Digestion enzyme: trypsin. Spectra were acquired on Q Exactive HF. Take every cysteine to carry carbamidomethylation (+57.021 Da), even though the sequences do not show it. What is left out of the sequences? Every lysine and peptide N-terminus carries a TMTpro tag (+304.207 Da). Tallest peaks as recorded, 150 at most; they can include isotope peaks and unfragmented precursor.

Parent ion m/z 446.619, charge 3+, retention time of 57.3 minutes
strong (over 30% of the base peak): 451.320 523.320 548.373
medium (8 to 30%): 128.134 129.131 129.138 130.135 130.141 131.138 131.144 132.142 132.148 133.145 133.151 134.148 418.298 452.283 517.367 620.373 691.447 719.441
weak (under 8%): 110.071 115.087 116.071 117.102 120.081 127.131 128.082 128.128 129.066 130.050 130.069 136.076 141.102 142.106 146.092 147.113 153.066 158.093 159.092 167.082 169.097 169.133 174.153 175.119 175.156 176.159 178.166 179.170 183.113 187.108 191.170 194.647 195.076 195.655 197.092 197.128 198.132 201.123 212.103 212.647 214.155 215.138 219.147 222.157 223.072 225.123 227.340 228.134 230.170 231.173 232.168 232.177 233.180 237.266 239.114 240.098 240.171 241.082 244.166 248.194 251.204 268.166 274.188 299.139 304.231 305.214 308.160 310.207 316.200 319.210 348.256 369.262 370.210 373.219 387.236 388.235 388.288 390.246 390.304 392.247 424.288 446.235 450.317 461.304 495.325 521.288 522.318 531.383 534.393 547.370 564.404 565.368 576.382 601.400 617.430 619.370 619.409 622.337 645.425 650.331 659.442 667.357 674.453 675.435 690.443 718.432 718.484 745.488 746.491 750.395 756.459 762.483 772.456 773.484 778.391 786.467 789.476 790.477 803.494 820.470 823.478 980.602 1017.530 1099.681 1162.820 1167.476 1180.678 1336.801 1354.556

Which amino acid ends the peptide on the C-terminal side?
The residue is lysine (K).

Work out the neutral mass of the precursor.
A neutral mass of 1336.835 Da follows from (m/z − 1.00728) × 3.

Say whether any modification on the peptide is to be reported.
Nope.

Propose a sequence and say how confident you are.
FAPVAPK
P(correct): 99%

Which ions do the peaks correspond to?
120.081 (imm(F)), 127.131 (reporter ion), 128.128 (reporter ion), 128.134 (reporter ion), 129.131 (reporter ion), 129.138 (reporter ion), 130.135 (reporter ion), 130.141 (reporter ion), 131.138 (reporter ion), 131.144 (reporter ion), 132.142 (reporter ion), 132.148 (reporter ion), 133.145 (reporter ion), 133.151 (reporter ion), 134.148 (reporter ion), 141.102 (internal AP-CO), 142.106 (internal AP-CO M+1), 169.097 (internal AP), 169.133 (internal PV-CO), 197.128 (internal PV), 198.132 (internal PV M+1), 268.166 (internal APV), 305.214 (intact tag), 310.207 (y3++), 424.288 (a1), 451.320 (y1), 452.283 (b1), 495.325 (a2), 523.320 (b2), 548.373 (y2), 601.400 (y3-H2O), 619.409 (y3), 620.373 (b3), 691.447 (a4), 718.484 (y4), 719.441 (b4), 762.483 (a5), 790.477 (b5)

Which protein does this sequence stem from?
Zyxin (Zyx, D4A7U1), residues 360 to 366.

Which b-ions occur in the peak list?
b1, b2, b3, b4 and b5.

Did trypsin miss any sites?
Zero.

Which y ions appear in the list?
y1, y2, y3 and y4.